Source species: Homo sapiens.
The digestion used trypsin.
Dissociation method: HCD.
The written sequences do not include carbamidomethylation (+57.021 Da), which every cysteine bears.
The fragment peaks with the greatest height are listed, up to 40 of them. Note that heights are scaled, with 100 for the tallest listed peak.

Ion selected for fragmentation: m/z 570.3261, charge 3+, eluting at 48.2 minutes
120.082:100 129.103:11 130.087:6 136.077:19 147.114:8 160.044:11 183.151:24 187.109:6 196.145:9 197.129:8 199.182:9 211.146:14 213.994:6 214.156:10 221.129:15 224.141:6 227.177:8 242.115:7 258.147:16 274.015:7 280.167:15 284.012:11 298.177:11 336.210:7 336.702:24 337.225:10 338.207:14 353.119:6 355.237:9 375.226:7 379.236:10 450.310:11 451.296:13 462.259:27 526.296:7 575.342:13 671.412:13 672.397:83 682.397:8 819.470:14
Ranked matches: {"QILLYSATFPLSVQ[Deamidated]K": "99%"}
Modified residues: deamidation on Q14; Chemical formula: C81H129N17O23; Precursor mass error: +6.9 ppm; Matched intensity: 79%; Bonds covered: 7 of 14; Species: Homo sapiens; Residues whose order the peaks leave open: Q1-L3, L4-T8, V13-Q14
Peak annotations: 120.082 = imm F | 129.103 = y1-H2O | 130.087 = y1-NH3 | 136.077 = imm Y | 147.114 = y1 | 183.151 = internal PL-CO | 187.109 = internal SV | 199.182 = internal IL-CO | 211.146 = internal PL | 214.156 = a2 | 224.141 = b2-H2O | 227.177 = internal IL | 258.147 = y2-H2O | 280.167 = internal PLS-H2O | 298.177 = internal PLS | 336.702 = y6^2 | 337.225 = b3-H2O | 338.207 = b3-NH3 | 355.237 = b3 | 375.226 = y3 | 450.310 = b4-H2O | 451.296 = b4-NH3 | 462.259 = y4 | 575.342 = y5 | 672.397 = y6 | 819.470 = y7